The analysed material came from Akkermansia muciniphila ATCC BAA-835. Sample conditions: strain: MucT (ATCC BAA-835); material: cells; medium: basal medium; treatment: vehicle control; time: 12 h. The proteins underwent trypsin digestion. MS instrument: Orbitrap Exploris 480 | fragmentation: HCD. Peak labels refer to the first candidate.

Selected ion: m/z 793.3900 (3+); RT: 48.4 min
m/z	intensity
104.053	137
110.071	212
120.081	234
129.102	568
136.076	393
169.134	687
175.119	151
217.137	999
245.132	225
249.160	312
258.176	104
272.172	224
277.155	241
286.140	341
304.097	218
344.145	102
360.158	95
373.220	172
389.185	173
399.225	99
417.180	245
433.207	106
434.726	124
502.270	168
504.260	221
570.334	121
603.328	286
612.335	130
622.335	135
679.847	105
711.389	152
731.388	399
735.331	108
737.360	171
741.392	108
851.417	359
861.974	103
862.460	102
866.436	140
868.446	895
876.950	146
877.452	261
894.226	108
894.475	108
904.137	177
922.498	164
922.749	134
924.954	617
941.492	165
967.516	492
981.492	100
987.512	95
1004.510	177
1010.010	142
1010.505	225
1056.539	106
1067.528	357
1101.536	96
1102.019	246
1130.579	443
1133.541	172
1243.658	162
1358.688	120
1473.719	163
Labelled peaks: y1 at 175.119 | y2 at 272.172 | y3 at 373.220 | y4 at 504.260 | y5 at 603.328 | y6 at 731.388 | y7 at 868.446 | y7++ at 434.726 | y8 at 967.516 | y9 at 1130.579 | y10 at 1243.658 | y10++ at 622.335 | y11 at 1358.688 | y11++ at 679.847 | y12 at 1473.719 | y12++ at 737.360 | y14++ at 851.417 | y15++ at 924.954 | y16++ at 981.492 | y17++ at 1010.010 | y18++ at 1067.528 | b2 at 245.132 | b3 at 360.158 | b4 at 417.180 | a2 at 217.137 | a4 at 389.185 | internal LY-CO at 249.160 | internal LY at 277.155 | internal DGL at 286.140 | internal MDG at 304.097 | internal DLD at 344.145 | internal DGLF at 433.207 | imm. M at 104.053 | imm. H at 110.071 | imm. F at 120.081 | imm. Y at 136.076 | y17++ 13C at 1010.505
Possible identities: {"IMDGLFDLDDLYVHQVMTPR": "very high"}
Modified residues: none; Chemical formula: C106H164N26O32S2; Calculated monoisotopic mass: 2377.1446 Da; Intensity explained: 68%; Backbone bonds with an ion: 17 of 19; Neutral mass: 2377.148 Da